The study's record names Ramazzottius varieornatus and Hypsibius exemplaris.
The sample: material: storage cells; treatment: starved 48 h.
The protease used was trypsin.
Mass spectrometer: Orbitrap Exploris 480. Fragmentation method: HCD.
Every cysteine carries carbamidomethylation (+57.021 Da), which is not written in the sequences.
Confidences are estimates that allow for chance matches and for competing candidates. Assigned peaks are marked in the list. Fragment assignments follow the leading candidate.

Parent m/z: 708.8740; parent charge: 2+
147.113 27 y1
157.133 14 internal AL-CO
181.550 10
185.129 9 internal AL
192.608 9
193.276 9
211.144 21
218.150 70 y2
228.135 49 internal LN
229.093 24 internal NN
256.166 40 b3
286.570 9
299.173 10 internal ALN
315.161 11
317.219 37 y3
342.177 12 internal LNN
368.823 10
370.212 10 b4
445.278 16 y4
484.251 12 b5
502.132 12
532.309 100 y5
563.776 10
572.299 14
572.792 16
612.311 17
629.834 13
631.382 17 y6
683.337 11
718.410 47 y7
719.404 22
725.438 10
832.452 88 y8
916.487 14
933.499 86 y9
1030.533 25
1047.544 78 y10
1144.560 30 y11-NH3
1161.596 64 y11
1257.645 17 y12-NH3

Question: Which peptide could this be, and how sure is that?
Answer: {"AALNNTNSVSQVAK": 0.99}

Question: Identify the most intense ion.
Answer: m/z 532.309 = y5; the last 5 residues (SQVAK), charge 1+.

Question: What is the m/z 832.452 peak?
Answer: That's y8 at m/z 832.452, in other words the last 8 residues (NSVSQVAK), charge 1+.

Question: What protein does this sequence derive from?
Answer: High mobility group protein DSP1 (BV898_13829, A0A1W0W9H4, Hypsibius exemplaris), residues 141 to 154.